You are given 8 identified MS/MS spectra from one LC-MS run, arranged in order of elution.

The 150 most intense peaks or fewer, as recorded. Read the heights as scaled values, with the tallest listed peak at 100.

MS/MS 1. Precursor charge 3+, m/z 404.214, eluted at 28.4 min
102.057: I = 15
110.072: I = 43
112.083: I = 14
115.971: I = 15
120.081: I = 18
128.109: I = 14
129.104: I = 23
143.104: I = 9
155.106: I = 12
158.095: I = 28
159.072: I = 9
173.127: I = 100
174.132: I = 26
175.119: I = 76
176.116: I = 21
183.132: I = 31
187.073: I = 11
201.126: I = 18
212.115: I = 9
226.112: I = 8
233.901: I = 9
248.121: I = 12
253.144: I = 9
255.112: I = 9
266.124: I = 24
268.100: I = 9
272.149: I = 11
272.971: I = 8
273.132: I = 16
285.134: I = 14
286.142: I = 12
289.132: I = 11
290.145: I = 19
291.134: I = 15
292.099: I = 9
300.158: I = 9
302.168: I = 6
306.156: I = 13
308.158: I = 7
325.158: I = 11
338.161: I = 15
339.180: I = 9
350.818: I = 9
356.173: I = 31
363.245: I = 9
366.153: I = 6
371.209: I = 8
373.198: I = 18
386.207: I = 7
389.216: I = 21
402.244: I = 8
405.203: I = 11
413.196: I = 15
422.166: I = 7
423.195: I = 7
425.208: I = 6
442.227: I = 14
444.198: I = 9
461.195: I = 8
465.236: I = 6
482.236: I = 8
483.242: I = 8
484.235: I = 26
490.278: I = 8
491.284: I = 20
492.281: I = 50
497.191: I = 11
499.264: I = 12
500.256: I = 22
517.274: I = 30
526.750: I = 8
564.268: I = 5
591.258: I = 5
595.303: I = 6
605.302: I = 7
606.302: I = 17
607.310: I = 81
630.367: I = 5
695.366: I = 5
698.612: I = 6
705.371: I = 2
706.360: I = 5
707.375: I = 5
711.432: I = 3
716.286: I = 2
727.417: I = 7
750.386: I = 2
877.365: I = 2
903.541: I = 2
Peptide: AFHQPIQVDR (prob. 99%)
Modifications: none | Theoretical neutral mass: 1209.6255 Da | Share of listed intensity explained: 30% | Bond coverage: 7 of 9 | Protein: ABC-type transporter, ATPase component (Cgl1227, Q8NR37) | Order taken from the database: A1-H3
Ion assignments: y1 175.119, y2 290.145, y3 389.216, y4 517.274, y5 630.367, y6 727.417, b3 356.173, b4 484.235, y1-NH3 158.095, y3-H2O 371.209, y4-H2O 499.264, y4-NH3 500.256, b3-H2O 338.161, b5-NH3 564.268, b6-NH3++ 339.180, internal FHQ 413.196, imm(H) 110.072, imm(F) 120.081

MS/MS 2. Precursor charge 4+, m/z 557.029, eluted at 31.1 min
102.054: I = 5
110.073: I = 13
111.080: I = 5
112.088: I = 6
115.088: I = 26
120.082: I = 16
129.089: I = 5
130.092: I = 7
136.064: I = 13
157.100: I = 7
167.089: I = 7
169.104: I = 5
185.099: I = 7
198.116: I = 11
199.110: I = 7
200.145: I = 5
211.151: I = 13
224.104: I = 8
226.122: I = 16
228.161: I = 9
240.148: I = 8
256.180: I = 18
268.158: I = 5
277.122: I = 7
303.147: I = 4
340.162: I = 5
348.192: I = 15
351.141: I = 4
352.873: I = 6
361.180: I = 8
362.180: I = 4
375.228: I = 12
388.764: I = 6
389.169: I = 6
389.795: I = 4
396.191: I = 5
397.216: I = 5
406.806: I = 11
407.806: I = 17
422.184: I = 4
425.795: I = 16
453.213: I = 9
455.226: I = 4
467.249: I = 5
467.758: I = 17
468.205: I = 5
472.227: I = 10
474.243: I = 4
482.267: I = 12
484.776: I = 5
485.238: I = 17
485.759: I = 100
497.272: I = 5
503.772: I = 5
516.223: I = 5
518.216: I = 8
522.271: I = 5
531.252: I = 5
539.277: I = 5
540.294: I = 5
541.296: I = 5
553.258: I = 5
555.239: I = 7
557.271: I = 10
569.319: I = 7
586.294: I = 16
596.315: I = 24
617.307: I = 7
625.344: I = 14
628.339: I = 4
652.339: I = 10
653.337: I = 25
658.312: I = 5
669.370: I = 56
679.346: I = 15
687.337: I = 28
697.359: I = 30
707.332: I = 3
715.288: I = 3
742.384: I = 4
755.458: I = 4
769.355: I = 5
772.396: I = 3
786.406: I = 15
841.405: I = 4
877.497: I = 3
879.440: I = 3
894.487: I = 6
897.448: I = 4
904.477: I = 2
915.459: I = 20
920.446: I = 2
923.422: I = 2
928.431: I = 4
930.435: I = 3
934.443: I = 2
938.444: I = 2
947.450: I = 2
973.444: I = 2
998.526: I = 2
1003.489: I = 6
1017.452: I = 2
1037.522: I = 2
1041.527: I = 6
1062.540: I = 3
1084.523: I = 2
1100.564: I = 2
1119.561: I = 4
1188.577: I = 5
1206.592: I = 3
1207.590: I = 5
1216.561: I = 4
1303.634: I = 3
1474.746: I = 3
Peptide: RVPEGGTPQPSGFEVTTHGGSK (prob. 99%)
Modifications: none | Theoretical neutral mass: 2224.0873 Da | Share of listed intensity explained: 34% | Bond coverage: 14 of 21 | Protein: Imidazole glycerol phosphate synthase subunit HisF (hisF, O31139) | Order taken from the database: R1-V2, P3-E4, P8-Q9, G19-K22
Ion assignments: y4 348.192, y5 485.238, y6 586.294, y7 687.337, y8 786.406, y9 915.459, y10 1062.540, y11 1119.561, y12 1206.592, y13 1303.634, b2 256.180, b4 482.267, b6 596.315, b7 697.359, y9-H2O 897.448, y12-H2O 1188.577, y14-H2O++ 707.332, y19-NH3++ 928.431, b5-NH3 522.271, b7-H2O 679.346, b9-H2O 904.477, a7 669.370, internal TTH 340.162, imm(E) 102.054, imm(H) 110.073, imm(R-NH3) 112.088, imm(F) 120.082

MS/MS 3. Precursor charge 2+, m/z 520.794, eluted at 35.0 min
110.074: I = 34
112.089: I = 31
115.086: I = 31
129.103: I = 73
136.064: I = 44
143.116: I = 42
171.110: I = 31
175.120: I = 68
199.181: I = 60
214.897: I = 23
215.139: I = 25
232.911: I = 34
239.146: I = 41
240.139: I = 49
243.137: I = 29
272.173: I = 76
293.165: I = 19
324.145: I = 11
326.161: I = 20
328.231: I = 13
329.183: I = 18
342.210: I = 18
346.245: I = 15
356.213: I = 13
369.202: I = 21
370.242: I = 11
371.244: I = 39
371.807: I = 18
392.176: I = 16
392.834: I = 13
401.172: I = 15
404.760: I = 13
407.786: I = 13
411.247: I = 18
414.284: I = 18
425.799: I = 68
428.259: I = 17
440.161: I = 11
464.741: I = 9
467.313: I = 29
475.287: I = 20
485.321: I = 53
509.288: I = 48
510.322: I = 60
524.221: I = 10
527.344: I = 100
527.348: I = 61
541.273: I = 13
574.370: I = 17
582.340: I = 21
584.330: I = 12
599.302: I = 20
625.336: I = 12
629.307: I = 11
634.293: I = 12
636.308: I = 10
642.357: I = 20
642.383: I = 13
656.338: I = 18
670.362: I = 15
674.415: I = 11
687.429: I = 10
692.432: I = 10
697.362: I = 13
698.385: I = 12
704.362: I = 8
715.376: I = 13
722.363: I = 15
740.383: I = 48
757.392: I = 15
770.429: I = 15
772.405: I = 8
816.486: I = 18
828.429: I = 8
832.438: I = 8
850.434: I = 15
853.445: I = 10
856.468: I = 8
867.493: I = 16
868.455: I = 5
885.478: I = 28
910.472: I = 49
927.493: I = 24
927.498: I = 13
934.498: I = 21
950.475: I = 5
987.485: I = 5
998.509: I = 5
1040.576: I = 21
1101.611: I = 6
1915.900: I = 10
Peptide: LGIDDVRPR (prob. 99%)
Modifications: none | Theoretical neutral mass: 1039.5774 Da | Share of listed intensity explained: 27% | Bond coverage: 7 of 8 | Protein: Alpha-1,4-glucan:maltose-1-phosphate maltosyltransferase (glgE, Q8NR39) | Order taken from the database: V6-R7
Ion assignments: y1 175.120, y2 272.173, y4 527.344, y5 642.357, y6 757.392, y8 927.498, b2 171.110, y3-NH3 411.247, y4-NH3 510.322, y5-NH3 625.336, y6-NH3 740.383, y7-NH3 853.445, y8-NH3 910.472, a2 143.116, parent 1040.576

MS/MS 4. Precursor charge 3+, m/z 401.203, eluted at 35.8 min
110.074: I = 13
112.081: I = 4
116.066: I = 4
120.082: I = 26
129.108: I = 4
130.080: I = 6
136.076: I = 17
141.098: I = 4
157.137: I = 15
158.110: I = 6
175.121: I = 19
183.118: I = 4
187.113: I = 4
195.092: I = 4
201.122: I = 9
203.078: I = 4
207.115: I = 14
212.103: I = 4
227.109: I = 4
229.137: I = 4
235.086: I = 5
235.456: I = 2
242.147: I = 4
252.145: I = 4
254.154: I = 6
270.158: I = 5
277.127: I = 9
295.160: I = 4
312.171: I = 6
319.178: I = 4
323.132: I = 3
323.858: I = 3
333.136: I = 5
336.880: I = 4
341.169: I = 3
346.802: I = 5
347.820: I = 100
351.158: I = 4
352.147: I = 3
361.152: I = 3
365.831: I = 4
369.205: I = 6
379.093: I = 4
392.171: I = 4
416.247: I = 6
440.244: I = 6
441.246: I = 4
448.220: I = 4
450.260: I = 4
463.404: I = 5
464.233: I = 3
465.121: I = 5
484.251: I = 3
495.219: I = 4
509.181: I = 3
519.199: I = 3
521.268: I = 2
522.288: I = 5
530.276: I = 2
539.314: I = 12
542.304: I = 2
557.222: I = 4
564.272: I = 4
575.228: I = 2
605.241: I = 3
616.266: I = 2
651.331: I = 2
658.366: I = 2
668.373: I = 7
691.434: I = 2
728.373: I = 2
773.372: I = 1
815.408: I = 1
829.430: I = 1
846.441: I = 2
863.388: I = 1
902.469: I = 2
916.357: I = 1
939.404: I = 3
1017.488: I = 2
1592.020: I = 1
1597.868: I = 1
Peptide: ALDSFEVAGHR (prob. 99%)
Modifications: none | Theoretical neutral mass: 1200.5887 Da | Share of listed intensity explained: 25% | Bond coverage: 7 of 10 | Protein: UDP-N-acetylmuramoylalanine--D-glutamate ligase (murD, A0AB72VCF0) | Order taken from the database: A1-L2, F5-E6, G9-H10
Ion assignments: y1 175.121, y3 369.205, y4 440.244, y5 539.314, y5++ 270.158, y7 815.408, y8 902.469, y9 1017.488, y2-NH3 295.160, y5-NH3 522.288, y6-NH3 651.331, a2 157.137, imm(H) 110.074, imm(F) 120.082

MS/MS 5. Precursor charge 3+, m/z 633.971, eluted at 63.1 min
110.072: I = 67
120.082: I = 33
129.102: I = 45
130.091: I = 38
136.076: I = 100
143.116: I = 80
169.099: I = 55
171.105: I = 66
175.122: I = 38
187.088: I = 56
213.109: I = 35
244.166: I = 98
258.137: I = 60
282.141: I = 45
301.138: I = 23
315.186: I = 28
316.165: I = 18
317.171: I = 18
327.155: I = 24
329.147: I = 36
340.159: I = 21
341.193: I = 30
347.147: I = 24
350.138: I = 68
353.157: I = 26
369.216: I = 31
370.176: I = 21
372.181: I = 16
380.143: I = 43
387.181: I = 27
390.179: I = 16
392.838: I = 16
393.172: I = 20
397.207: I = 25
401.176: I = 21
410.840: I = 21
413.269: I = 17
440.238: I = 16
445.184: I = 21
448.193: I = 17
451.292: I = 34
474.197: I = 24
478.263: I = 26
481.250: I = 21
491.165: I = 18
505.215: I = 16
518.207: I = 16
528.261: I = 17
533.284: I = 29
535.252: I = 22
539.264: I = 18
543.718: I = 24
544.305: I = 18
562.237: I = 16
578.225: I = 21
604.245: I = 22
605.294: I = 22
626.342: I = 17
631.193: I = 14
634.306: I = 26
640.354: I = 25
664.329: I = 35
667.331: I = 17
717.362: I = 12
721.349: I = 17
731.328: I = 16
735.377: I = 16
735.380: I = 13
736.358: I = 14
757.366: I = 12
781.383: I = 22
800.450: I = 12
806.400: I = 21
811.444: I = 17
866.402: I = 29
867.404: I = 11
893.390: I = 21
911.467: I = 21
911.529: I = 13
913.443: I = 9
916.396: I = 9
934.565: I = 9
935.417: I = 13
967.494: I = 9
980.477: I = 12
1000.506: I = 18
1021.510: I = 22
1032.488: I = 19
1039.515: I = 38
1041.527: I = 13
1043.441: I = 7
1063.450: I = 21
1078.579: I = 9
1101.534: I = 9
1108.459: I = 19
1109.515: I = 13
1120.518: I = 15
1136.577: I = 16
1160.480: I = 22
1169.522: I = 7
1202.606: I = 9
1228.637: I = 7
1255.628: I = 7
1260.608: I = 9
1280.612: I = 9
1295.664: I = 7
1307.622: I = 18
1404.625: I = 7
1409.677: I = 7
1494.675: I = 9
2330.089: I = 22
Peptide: VSETYDALSQAAGEYAPK (prob. 90%)
Modifications: none | Theoretical neutral mass: 1898.8898 Da | Share of listed intensity explained: 17% | Bond coverage: 6 of 17 | Protein: Late embryogenesis abundant protein (Cgl0033, Q8NUA6) | Order taken from the database: V1-L8, S9-Q10, G13-E14, Y15-A16, P17-K18
Ion assignments: y2 244.166, y4 478.263, y6 664.329, y7 735.377, y8 806.400, y10 1021.510, y1-H2O 129.102, y7-H2O 717.362, b2-H2O 169.099, b14-H2O 1404.625, imm(Y) 136.076

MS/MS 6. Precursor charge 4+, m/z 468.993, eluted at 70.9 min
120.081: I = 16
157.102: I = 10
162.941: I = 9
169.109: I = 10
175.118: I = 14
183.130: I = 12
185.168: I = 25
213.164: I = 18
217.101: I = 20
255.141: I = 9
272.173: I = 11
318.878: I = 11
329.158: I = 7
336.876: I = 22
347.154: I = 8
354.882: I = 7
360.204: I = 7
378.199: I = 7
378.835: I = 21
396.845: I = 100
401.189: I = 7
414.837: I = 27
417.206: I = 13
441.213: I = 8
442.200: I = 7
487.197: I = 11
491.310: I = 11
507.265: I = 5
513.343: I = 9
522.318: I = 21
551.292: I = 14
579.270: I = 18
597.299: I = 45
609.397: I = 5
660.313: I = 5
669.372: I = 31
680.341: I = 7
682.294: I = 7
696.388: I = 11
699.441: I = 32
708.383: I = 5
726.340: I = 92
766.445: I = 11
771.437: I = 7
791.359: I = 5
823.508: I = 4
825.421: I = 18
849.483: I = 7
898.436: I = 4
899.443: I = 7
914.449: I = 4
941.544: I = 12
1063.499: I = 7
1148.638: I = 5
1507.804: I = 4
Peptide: LVENMTDEEIWKLPR (prob. 90%)
Modifications: none | Theoretical neutral mass: 1871.9451 Da | Share of listed intensity explained: 16% | Bond coverage: 6 of 14 | Protein: Pyruvate dehydrogenase E1 component (aceE, Q8NNF6) | Order taken from the database: L1-V2, E3-E8, E9-I10, K12-L13
Ion assignments: y1 175.118, y2 272.173, y4 513.343, y5 699.441, y7 941.544, b2 213.164, y2-NH3 255.141, a2 185.168

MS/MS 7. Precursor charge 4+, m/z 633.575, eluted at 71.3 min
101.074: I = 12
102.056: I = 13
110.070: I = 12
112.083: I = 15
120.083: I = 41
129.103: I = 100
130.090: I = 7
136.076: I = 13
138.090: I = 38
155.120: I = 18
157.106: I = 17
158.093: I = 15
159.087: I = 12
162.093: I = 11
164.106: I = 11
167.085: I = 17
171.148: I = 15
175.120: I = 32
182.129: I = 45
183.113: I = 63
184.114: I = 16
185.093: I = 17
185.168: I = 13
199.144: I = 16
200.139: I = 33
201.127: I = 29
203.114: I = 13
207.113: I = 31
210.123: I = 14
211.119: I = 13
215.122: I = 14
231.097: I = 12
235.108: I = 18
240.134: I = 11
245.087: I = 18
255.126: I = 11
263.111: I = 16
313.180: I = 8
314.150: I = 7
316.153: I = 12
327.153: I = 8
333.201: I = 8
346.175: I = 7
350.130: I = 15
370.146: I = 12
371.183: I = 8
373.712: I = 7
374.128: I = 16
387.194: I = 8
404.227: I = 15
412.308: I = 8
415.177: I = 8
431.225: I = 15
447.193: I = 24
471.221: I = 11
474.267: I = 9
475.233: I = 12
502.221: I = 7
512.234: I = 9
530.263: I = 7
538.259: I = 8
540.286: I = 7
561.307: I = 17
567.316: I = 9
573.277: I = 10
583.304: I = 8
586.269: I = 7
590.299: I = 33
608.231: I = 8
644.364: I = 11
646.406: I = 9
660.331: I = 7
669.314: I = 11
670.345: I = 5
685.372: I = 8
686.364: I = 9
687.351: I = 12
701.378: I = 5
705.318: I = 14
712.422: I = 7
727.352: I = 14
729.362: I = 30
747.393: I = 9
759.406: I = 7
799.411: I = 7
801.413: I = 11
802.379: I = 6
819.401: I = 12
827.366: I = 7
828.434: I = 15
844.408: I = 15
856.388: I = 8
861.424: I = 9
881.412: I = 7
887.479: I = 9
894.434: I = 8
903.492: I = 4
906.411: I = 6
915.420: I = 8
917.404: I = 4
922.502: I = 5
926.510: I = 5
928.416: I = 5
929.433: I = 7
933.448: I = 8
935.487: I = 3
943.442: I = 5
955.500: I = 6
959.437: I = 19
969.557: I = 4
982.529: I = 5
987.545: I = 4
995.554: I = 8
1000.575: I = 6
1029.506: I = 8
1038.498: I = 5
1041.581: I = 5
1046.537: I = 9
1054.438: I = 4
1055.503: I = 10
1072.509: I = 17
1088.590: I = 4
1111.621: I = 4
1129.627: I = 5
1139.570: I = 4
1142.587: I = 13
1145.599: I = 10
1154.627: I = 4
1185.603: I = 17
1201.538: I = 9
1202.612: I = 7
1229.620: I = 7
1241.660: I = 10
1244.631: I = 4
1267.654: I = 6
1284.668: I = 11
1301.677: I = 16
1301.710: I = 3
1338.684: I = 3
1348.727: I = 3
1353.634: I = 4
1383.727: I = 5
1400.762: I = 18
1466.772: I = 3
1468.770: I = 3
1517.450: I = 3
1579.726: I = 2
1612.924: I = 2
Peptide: QVAPSFDEEKVVLLDDRWASAR (prob. 90%)
Modifications: none | Theoretical neutral mass: 2530.2816 Da | Share of listed intensity explained: 22% | Bond coverage: 8 of 21 | Protein: 3-oxoacyl-(Acyl-carrier-protein) synthase (Cgl2495, Q8NMS0) | Order taken from the database: Q1-K10, L13-D15, A19-A21
Ion assignments: y1 175.120, y4 404.227, y5 590.299, y6++ 373.712, y7 861.424, y7++ 431.225, y10 1202.612, y11 1301.677, y12 1400.762, y1-NH3 158.093, y4-NH3 387.194, y5-NH3 573.277, y7-NH3 844.408, y8-NH3 959.437, y9-NH3 1072.509, y10-NH3 1185.603, y11-NH3 1284.668, y12-NH3 1383.727, b2-H2O 210.123, b7-H2O 727.352, b8-H2O 856.388, a2 200.139, imm(E) 102.056, imm(F) 120.083

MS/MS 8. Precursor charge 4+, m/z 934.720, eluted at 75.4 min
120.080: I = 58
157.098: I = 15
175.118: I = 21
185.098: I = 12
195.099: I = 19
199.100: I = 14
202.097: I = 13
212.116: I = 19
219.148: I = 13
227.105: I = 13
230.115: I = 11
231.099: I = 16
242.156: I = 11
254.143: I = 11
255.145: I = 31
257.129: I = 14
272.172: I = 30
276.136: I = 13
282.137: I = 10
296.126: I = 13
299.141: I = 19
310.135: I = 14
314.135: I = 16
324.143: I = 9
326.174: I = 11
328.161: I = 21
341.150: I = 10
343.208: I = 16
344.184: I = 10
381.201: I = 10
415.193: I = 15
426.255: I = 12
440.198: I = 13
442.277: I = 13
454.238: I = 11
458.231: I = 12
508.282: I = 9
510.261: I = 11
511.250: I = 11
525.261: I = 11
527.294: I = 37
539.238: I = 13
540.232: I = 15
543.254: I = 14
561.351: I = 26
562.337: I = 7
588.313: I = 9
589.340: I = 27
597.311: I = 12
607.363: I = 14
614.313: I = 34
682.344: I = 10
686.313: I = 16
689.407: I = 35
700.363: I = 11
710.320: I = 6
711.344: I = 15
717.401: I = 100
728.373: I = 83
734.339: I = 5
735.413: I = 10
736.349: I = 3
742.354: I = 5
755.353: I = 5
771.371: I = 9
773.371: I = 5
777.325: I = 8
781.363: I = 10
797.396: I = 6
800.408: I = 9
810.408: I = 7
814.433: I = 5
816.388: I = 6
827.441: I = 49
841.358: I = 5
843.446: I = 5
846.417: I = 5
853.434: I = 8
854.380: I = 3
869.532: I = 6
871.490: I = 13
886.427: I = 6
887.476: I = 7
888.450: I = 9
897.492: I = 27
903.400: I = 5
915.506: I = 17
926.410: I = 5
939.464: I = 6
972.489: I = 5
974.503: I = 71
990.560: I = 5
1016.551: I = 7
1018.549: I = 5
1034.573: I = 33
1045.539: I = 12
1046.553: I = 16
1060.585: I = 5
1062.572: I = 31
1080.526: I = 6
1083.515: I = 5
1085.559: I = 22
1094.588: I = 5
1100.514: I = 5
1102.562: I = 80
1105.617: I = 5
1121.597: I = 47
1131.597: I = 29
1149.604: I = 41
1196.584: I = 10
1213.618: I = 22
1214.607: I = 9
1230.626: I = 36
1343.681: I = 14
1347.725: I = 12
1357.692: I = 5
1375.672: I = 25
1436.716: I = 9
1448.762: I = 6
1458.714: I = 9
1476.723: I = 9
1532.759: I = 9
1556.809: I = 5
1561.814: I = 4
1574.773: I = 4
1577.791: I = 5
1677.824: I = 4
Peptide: LRTAFQPTFSPETQTELSQTELQGAFVNSPSAPR (prob. 99%)
Modifications: none | Theoretical neutral mass: 3734.8540 Da | Share of listed intensity explained: 54% | Bond coverage: 18 of 33 | Protein: Thiamine biosynthesis multifunctional protein ThiED (theD, Q8NQH1) | Order taken from the database: L1-A4, P7-T8, P11-T13, Q14-T15, E16-L22, N28-S29, P30-S31
Ion assignments: y1 175.118, y2 272.172, y3 343.208, y5 527.294, y7 728.373, y8 827.441, y9 974.503, y10 1045.539, y11 1102.562, y12 1230.626, b4 442.277, b5 589.340, b6 717.401, b8 915.506, b9 1062.572, b10 1149.604, b13 1476.723, b15++ 853.434, y2-NH3 255.145, y5-NH3 510.261, y7-NH3 711.344, y8-NH3 810.408, y17-NH3++ 886.427, b8-H2O 897.492, b10-H2O 1131.597, b12-H2O 1357.692, b13-H2O 1458.714, a5 561.351, a6 689.407, a9 1034.573, a13 1448.762, internal PE 227.105, internal TQ 230.115, internal ET 231.099, internal FQ 276.136, internal SPE-H2O 296.126, internal SPE 314.135, internal TEL 344.184, imm(F) 120.080

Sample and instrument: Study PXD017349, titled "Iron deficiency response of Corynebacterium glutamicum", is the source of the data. Sample species: Corynebacterium glutamicum ATCC 13032. Cells disrupted by bead beating; soluble proteins digested in solution with trypsin; ultrafiltered through a 10 kDa filter; nanoLC-MS/MS shotgun (DDA) and SWATH-MS on a TripleTOF 6600. Digestion enzyme: trypsin. Acquisition instrument: TripleTOF 6600.